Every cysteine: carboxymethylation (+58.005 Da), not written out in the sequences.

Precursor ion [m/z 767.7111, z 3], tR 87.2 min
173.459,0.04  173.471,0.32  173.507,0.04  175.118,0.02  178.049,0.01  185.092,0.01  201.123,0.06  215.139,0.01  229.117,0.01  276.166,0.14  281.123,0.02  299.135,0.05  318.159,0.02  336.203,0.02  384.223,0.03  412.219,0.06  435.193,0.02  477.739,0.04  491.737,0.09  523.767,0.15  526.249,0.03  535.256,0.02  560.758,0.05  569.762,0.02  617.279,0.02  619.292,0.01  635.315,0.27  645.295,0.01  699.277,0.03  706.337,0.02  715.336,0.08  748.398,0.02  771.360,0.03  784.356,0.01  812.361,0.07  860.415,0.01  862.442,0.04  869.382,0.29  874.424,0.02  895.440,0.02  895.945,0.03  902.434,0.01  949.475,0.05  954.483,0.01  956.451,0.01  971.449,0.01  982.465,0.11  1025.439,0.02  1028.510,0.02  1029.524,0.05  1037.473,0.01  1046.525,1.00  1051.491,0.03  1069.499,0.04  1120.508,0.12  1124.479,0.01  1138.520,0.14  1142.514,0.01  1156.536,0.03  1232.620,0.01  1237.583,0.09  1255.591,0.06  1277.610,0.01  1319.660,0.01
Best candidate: VVHCSDLGLSSVPSNIPFDTR (prob. 99%)
Mods: only the fixed ones; Bond coverage: 14 of 20; Protein: Asporin (ASPN, A0A8D1VZA0); Species: Sus scrofa
Ion assignments:
m/z 175.118: y1
m/z 185.092: int. PS
m/z 201.123: int. LS
m/z 229.117: int. DL
m/z 276.166: y2
m/z 281.123: int. PSN-H2O
m/z 299.135: int. PSN
m/z 318.159: y5++
m/z 336.203: b3
m/z 412.219: int. PSNI
m/z 435.193: b8++
m/z 491.737: b9++
m/z 523.767: y9++
m/z 526.249: b10-H2O++
m/z 535.256: b10++
m/z 569.762: b11-H2O++
m/z 619.292: b12-H2O++
m/z 635.315: y5
m/z 699.277: b6
m/z 748.398: y6
m/z 812.361: b7
m/z 862.442: y7
m/z 869.382: b8
m/z 949.475: y8
m/z 982.465: b9
m/z 1028.510: y9-H2O
m/z 1046.525: y9
m/z 1051.491: b10-H2O
m/z 1069.499: b10
m/z 1138.520: b11-H2O
m/z 1156.536: b11
m/z 1232.620: y11
m/z 1237.583: b12-H2O
m/z 1255.591: b12
m/z 1319.660: y12

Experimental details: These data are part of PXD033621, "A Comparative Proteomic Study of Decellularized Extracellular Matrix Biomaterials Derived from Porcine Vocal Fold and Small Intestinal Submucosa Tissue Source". The sample was taken from Sus scrofa. Conditions of this sample: material: vocal fold; treatment: native (not decellularized). The proteins underwent trypsin digestion. Note that the instrument was Orbitrap Fusion.